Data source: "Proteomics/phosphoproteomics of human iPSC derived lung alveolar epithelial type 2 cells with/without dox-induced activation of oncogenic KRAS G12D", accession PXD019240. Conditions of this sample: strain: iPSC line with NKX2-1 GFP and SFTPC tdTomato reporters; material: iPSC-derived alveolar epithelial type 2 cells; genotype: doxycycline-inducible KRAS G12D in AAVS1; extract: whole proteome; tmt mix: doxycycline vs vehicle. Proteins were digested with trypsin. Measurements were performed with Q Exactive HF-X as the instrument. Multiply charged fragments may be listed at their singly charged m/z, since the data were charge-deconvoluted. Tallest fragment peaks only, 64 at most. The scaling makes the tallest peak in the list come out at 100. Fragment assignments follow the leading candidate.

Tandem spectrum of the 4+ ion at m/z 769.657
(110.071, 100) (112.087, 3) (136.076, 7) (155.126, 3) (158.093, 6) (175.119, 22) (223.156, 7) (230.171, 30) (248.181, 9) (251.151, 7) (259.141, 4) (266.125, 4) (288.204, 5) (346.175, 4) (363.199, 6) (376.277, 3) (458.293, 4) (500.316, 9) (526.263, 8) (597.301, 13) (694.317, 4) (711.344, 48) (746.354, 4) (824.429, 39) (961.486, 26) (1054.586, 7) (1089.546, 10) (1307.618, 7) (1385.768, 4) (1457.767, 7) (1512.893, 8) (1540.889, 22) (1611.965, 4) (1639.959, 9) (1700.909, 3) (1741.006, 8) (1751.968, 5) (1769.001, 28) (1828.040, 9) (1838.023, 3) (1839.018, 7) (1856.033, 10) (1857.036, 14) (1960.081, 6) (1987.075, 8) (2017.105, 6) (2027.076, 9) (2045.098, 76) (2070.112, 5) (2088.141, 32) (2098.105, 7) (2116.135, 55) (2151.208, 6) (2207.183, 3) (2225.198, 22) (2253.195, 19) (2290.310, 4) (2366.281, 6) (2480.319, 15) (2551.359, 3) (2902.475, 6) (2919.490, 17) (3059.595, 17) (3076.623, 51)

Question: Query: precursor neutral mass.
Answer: 3074.599 Da, the result of (m/z minus 1.00728) times 4.

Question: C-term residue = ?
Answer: R (arginine).

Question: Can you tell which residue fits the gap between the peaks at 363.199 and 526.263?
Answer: It works out to 163.064, which fits tyrosine (Y) (residue mass 163.063).

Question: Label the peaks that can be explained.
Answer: immonium H = 110.071 | y6 = 711.344 | y7 = 824.429 | cleaved tag = 230.171 | b12 = 1769.001 | y8 = 961.486 | b10 = 1540.889 | y1 = 175.119 | b13 isotope = 1857.036 | y5 = 597.301 | b13 = 1856.033 | y10 = 1089.546 | b11 = 1639.959 | a13 = 1828.040 | b2 = 500.316 | b15-NH3 = 2027.076 | b14 = 1987.075 | a12 = 1741.006 | y4 = 526.263 | a10 = 1512.893 | immonium Y = 136.076 | b13-NH3 = 1839.018 | int(HL-CO) = 223.156 | int(HL) = 251.151 | y12 = 1307.618 | b16-NH3 = 2098.105 | b8 = 1054.586 | y1-NH3 = 158.093 | y3 = 363.199 | b12-NH3 = 1751.968 | y3-NH3 = 346.175 | y6-NH3 = 694.317 | a11 = 1611.965 | int(GAH) = 266.125 | y2-NH3 = 259.141 | immonium R-NH3 = 112.087 | b13-H2O = 1838.023

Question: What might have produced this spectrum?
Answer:
- (tmt)-NRPGSALEK(tmt)EVESMGAHLNAYSTR, 0.99

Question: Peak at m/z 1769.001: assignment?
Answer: The peak at m/z 1769.001 is the ion b12, which here means the first 12 residues (NRPGSALEKEVE), charge 1+.